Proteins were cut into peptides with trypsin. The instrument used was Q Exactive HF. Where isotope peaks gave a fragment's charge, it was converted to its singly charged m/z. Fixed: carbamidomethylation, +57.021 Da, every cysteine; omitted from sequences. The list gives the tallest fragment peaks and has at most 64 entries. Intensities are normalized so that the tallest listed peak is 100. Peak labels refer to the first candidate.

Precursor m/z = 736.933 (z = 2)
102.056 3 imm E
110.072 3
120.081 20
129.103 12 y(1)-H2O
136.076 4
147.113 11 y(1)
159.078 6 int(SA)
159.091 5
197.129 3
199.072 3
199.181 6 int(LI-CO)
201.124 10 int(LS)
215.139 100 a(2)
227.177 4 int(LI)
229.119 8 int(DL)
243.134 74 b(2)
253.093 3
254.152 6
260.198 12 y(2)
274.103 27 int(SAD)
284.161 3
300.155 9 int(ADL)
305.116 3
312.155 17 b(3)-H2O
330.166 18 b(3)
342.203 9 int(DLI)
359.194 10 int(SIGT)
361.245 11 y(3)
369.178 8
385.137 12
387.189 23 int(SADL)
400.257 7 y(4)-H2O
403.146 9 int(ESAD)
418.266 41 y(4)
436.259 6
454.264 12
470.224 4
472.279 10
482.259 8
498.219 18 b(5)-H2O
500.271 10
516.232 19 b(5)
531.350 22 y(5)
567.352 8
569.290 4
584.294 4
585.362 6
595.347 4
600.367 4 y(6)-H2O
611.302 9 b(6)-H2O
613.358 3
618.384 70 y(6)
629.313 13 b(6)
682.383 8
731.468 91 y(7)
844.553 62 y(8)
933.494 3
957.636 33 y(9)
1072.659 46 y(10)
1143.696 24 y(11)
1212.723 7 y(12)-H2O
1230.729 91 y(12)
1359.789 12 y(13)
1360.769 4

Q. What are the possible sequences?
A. IESADLILSIGTLK (confidence 99%)

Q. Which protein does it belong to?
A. Pyruvate decarboxylase (BJF96_g10023, A0A2J8D0J1), residues 284 to 297.